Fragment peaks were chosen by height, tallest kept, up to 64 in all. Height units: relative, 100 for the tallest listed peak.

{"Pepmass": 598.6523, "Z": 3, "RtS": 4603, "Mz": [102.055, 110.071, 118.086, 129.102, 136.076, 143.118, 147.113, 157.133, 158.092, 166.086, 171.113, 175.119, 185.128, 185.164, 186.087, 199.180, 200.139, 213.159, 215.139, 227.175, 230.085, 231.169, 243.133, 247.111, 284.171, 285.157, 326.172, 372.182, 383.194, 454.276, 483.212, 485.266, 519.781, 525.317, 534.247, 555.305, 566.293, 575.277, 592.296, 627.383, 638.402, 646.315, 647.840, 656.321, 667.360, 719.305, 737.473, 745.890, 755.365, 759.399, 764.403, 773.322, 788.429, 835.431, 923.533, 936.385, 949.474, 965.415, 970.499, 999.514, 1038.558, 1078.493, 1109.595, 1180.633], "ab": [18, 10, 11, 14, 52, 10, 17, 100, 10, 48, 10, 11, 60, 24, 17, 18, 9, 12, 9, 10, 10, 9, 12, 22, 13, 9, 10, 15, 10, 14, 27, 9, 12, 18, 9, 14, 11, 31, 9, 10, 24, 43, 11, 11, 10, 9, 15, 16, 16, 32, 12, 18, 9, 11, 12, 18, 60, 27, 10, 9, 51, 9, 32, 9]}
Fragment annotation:
m/z 147.113: y_1 +K
m/z 284.171: y_2 +H
m/z 454.276: y_4 +GI
m/z 525.317: y_5 +A
m/z 638.402: y_6 +L
m/z 737.473: y_7 +V
m/z 923.533: y_9 +GE
m/z 1038.558: y_10 +N(deam)
m/z 519.781: y_10^2
m/z 1109.595: y_11 +A
m/z 555.305: y_11^2
m/z 1180.633: y_12 +A
m/z 647.840: y_13^2 +N
m/z 185.128: b_2 +AL
m/z 129.102: y_1-H2O
m/z 383.194: b_4-H2O
m/z 157.133: a_2
m/z 285.157: int VNA
m/z 102.055: E immonium
m/z 110.071: H immonium
Candidate peptides:
1. ALESVNAAN(deam)GEVLAGIHK (0.99)
Molecular formula: C77H128N22O27 | Share of listed intensity explained: 38% | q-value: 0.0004 | Observed mass: 1792.935 Da | Residues the ladder does not order: A1-L2, E3-V5, G10-E11, G15-I16

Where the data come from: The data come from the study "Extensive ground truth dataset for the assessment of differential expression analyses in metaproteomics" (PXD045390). Proteolysis: trypsin. Mass spectrometer: Orbitrap Exploris 480. Fragmentation method: HCD.